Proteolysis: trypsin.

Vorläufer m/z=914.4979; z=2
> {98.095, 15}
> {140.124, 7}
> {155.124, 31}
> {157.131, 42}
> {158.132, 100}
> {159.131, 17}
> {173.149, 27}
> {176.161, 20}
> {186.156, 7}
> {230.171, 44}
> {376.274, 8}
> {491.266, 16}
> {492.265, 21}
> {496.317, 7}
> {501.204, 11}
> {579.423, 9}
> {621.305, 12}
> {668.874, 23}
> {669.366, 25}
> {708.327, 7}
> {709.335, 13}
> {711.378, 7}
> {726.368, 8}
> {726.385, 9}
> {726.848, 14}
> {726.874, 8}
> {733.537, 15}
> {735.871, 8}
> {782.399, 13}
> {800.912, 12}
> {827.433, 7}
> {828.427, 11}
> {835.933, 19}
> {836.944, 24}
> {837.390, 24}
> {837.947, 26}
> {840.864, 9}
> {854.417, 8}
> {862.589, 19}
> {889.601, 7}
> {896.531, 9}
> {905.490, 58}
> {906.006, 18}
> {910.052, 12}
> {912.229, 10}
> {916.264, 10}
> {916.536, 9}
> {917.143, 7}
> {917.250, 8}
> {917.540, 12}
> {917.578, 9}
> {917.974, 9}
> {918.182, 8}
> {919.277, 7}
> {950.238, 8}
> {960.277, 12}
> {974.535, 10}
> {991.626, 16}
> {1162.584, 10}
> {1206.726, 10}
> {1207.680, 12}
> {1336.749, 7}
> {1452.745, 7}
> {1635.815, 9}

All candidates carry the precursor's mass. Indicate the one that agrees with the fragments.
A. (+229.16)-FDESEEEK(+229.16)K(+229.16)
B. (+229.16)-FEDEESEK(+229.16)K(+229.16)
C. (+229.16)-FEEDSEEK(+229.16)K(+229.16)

The answer is A, (+229.16)-FDESEEEK(+229.16)K(+229.16). Series b and y, matched ions: 15 for A, 8 for B and 9 for C.

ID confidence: 99%
Fragment matches:
230.171	intact tag
376.274	y1
492.265	b2
496.317	y4^2
621.305	b3
668.874	y7^2
708.327	b4
726.385	y8^2
726.874	b8^2
733.537	y2
837.390	b5
862.589	y3
905.490	precursor-18^2
991.626	y4
1207.680	y6
1336.749	y7
1452.745	b8